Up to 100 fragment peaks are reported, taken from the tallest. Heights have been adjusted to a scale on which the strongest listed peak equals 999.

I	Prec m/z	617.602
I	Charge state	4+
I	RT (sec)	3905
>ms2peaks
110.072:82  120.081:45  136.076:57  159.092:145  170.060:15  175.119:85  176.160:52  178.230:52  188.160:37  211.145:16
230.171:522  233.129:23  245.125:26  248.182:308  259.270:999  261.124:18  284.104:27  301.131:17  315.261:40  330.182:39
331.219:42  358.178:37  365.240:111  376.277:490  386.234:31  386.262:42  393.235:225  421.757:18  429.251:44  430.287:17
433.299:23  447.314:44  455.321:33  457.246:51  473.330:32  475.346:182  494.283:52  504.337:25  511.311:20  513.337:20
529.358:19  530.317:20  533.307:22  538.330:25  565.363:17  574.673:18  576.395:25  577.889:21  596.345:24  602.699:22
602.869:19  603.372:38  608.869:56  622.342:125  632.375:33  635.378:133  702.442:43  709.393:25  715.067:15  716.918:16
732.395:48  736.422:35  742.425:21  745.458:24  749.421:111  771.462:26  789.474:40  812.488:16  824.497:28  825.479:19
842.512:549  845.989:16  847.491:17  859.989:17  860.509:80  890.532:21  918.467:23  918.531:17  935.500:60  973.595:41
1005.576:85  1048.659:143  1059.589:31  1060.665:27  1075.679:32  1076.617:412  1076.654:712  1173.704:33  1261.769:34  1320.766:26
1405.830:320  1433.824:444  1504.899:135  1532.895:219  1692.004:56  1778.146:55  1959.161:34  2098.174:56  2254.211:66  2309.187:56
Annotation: 376.277 [y(1)], 475.346 [y(2)], 635.378 [y(3)], 749.421 [y(4)], 935.500 [y(5)], 331.219 [b(1)], 494.283 [b(2)], 622.342 [b(3)], 1076.654 [b(5)], 1173.704 [b(6)], 1433.824 [b(8)], 1532.895 [b(9)], 859.989 [b(10)^2+], 732.395 [y(4)-17], 918.467 [y(5)-17], 530.317 [b(5)-17^2+], 1048.659 [a(5)], 1405.830 [a(8)], 1504.899 [a(9)], 358.178 [PPY internal], 457.246 [PPYV internal], 812.488 [PK[TMT6plex]PPY internal], 136.076 [imm(Y)], 159.092 [imm(W)], 230.171 [whole tag]
Rank 1: [TMT6plex]-TYQPK[TMT6plex]PPYVWNC[Carbamidomethyl]VK[TMT6plex] (prob. 99%)
Formula: C108[13C]12H182N23[15N]3O27S | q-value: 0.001 | Protein's organism: Bacillus subtilis | Observed mass: 2466.379 Da | Stretches of unproven order: P4-K5, P7-Y8

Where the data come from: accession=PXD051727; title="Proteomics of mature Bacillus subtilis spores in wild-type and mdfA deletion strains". Sample source (organism): Bacillus subtilis PY79. Conditions of this sample: strain: PY79; material: mature spores; extract: high pH reversed-phase peptide fraction; fraction: 7. Digestion of the proteins employed trypsin. Measurements were performed with Orbitrap Fusion as the instrument.